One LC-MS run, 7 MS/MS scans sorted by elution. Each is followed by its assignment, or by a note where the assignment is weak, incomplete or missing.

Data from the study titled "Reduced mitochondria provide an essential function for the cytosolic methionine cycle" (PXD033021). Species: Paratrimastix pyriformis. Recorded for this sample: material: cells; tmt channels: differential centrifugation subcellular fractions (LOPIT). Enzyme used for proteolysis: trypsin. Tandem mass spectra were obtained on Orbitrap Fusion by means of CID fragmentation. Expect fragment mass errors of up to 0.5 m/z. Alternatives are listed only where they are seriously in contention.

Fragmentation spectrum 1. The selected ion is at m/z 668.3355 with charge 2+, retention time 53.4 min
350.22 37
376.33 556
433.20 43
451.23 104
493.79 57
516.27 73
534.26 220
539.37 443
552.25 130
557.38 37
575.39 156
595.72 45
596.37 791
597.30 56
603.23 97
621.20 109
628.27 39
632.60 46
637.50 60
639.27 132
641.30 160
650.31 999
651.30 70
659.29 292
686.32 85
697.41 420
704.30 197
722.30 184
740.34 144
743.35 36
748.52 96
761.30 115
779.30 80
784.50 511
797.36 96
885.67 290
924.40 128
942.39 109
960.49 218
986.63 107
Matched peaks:
376.33  y_1
539.37  y_2
596.37  y_3
697.41  y_4
784.50  y_5
885.67  y_6
986.63  y_7
493.79  y_7++
575.39  y_8++
350.22  b_3
451.23  b_4
552.25  b_5
639.27  b_6
740.34  b_7
797.36  b_8
960.49  b_9
433.20  b_4-H2O
534.26  b_5-H2O
621.20  b_6-H2O
722.30  b_7-H2O
779.30  b_8-H2O
942.39  b_9-H2O
659.29  precursor-H2O++
597.30  y_3 13C
Call: ADYTTSTGYK[TMT6plex] - 0.99
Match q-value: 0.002
Protein's organism: Paratrimastix pyriformis

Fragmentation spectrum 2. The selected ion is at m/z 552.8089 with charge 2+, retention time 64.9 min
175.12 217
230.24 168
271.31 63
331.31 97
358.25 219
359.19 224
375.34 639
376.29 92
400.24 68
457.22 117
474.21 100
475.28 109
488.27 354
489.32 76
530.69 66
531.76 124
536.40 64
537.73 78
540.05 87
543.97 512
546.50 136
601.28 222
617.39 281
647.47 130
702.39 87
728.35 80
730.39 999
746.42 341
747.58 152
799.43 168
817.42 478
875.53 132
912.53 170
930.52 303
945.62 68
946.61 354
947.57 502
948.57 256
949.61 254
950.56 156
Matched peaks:
175.12  y_1
375.34  y_3
617.39  y_5
746.42  y_6
359.19  b_1
488.27  b_2
601.28  b_3
730.39  b_4
817.42  b_5
930.52  b_6
271.31  y_2-NH3
358.25  y_3-NH3
728.35  y_6-H2O
799.43  b_5-H2O
912.53  b_6-H2O
331.31  a_1
702.39  a_4
543.97  precursor-H2O++
376.29  y_3 13C
489.32  b_2 13C
747.58  y_6 13C
Call: [TMT6plex]-EQ[Deamidated]IESLR - 0.80; [TMT6plex]-EEIESLR - 0.15
More than one sequence is compatible with the scan.

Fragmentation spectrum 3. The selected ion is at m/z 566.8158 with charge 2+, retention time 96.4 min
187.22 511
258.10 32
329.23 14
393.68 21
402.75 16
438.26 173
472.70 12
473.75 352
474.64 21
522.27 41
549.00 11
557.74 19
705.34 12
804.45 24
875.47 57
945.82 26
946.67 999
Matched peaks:
187.22  y_2
258.10  y_3
329.23  y_4
705.34  b_5
804.45  b_6
875.47  b_7
438.26  b_7++
946.67  b_8
Call: [TMT6plex]-MASVSVAAPA - 0.90
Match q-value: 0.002
Protein's organism: Paratrimastix pyriformis
Peptide ends: one end was not made by the enzyme

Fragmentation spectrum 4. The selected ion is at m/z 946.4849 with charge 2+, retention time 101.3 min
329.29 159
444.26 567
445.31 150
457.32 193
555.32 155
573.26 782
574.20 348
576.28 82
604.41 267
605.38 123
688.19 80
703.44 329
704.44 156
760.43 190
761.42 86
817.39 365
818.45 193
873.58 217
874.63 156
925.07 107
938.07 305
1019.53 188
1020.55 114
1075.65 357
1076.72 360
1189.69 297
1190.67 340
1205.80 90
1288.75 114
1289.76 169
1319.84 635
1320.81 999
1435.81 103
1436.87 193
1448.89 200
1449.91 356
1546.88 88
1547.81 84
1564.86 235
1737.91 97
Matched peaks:
444.26  y_4
573.26  y_5
688.19  y_6
817.39  y_7
1019.53  y_9
1189.69  y_11
1288.75  y_12
1435.81  y_13
329.29  b_1
457.32  b_2
604.41  b_3
703.44  b_4
760.43  b_5
873.58  b_6
1075.65  b_8
1319.84  b_10
1448.89  b_11
555.32  y_5-H2O
576.28  a_3
445.31  y_4 13C
574.20  y_5 13C
605.38  b_3 13C
704.44  b_4 13C
761.42  b_5 13C
818.45  y_7 13C
874.63  b_6 13C
1020.55  y_9 13C
Call: [TMT6plex]-VQFVGISDEDEPTAR - 0.99
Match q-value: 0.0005
Protein's organism: Paratrimastix pyriformis
Peptide ends: one end was not made by the enzyme

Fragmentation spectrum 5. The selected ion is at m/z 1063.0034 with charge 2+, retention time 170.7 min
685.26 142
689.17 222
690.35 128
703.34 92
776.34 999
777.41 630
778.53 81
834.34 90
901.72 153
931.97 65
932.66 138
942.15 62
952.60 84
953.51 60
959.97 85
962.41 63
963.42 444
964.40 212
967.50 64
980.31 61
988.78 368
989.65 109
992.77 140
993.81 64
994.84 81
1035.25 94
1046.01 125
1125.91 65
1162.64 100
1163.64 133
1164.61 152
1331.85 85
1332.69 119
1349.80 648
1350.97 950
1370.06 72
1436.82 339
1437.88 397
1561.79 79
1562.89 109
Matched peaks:
689.17  y_6
776.34  y_7
962.41  y_8
1162.64  y_10
703.34  b_4
834.34  b_5
963.42  b_6
1163.64  b_8
1349.80  b_9
1436.82  b_10
685.26  b_4-H2O
1332.69  b_9-NH3
690.35  y_6 13C
777.41  y_7 13C
964.40  b_6 13C
Call: [TMT6plex]-MDNLMEVTWSPSQNLM - 0.90
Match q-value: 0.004
Protein's organism: Paratrimastix pyriformis
Peptide ends: one end was not made by the enzyme

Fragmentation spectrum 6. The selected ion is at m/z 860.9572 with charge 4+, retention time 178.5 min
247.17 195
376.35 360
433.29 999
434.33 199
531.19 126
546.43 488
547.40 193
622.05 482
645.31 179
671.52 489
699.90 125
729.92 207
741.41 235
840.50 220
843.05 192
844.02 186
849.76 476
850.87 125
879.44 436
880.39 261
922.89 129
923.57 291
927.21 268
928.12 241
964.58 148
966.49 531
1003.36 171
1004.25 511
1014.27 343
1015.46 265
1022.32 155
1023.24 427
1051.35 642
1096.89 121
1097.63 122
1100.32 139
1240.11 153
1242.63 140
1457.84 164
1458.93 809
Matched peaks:
376.35  y_1
433.29  y_2
546.43  y_3
645.31  y_4
964.58  y_7
1022.32  y_17++
1100.32  y_19++
531.19  b_3
741.41  b_5
840.50  b_6
1242.63  b_10
622.05  b_10++
671.52  b_11++
699.90  b_12++
879.44  b_15++
922.89  b_16++
966.49  b_17++
1023.24  b_18++
1096.89  b_19++
1014.27  b_18-H2O++ or b_8
434.33  y_2 13C
547.40  y_3 13C
Call: [TMT6plex]-TAEPIVSSDIVGC[Carbamidomethyl]QASSIFDGLSTMVIGK[TMT6plex] - 0.90
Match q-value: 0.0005
Protein's organism: Paratrimastix pyriformis
Peptide ends: one end was not made by the enzyme

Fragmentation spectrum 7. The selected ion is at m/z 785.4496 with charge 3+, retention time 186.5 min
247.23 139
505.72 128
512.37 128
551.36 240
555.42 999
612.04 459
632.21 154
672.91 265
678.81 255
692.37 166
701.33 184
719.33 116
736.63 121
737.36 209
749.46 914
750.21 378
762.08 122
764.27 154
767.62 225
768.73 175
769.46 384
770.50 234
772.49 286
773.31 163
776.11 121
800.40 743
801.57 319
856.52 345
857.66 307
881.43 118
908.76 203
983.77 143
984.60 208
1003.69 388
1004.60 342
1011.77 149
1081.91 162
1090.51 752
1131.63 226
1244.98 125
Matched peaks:
769.46  y_6
856.52  y_7
1003.69  y_8
1131.63  y_9
701.33  b_4
800.40  b_5
555.42  b_8++
612.04  b_9++
749.46  b_11++
1090.51  b_17++
770.50  y_6 13C
801.57  b_5 13C
Call: [TMT6plex]-DC[Carbamidomethyl]PVVPLVLQFSPWVLVR selected as M+1 - 0.99
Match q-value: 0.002
Protein's organism: Paratrimastix pyriformis